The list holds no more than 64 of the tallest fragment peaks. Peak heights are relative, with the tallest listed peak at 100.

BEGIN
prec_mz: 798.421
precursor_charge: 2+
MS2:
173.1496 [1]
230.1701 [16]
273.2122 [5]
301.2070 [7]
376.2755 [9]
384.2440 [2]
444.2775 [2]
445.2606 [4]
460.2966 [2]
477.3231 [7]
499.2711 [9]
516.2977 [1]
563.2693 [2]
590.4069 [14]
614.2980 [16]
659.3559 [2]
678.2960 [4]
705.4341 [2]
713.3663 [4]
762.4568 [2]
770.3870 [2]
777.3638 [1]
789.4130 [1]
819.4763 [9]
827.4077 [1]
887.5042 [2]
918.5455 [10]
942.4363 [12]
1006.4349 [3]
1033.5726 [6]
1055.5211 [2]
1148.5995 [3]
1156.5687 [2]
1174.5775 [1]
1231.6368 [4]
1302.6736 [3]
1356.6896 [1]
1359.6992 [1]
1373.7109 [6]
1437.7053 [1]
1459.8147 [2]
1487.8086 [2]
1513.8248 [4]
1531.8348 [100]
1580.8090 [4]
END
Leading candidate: (+229.16)-AM(+15.99)DDVGGDITK(+229.16)
Probability correct: 0.99
Chemical formula: C61[13C]8H116N14[15N]2O24S | Share of listed intensity explained: 53% | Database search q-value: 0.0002 | Order not fixed by the main ion series: none
Peaks accounted for: 230.1701 (tag ion), 273.2122 (a1), 301.2070 (b1), 376.2755 (y1), 384.2440 (b2-64), 460.2966 (y2-17), 477.3231 (y2), 499.2711 (b3-64), 563.2693 (b3), 590.4069 (y3), 614.2980 (b4-64), 678.2960 (b4), 705.4341 (y4), 713.3663 (b5-64), 762.4568 (y5), 770.3870 (b6-64), 777.3638 (b5), 789.4130 (parent-18^2+), 819.4763 (y6), 827.4077 (b7-64), 918.5455 (y7), 942.4363 (b8-64), 1006.4349 (b8), 1033.5726 (y8), 1055.5211 (b9-64), 1148.5995 (y9), 1156.5687 (b10-64), 1231.6368 (y10-64)

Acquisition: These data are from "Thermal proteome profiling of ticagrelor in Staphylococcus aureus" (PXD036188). Sample: Staphylococcus aureus. The sample: tmt mix: ticagrelor doses and temperatures (2D thermal proteome profiling). The digest was prepared with trypsin. Acquisition instrument: Q Exactive.